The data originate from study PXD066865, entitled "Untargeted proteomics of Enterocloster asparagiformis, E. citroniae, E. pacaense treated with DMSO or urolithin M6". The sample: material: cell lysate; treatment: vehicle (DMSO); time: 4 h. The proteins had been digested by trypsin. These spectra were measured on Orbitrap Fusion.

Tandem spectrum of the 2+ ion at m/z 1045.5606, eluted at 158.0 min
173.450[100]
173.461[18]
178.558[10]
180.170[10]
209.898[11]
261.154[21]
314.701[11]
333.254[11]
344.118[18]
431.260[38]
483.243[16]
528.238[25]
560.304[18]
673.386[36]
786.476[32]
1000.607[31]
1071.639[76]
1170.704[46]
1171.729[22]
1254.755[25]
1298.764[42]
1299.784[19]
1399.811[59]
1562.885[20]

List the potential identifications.
LANNDYTQVATIILEGLGGK
Estimated probability: 0.99

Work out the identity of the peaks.
y3 = 261.154; int(NND) = 344.118; y5 = 431.260; b5 = 528.238; y6 = 560.304; y7 = 673.386; y8 = 786.476; y10 = 1000.607; y11 = 1071.639; y12 = 1170.704; y13 = 1298.764; y14 = 1399.811; y15 = 1562.885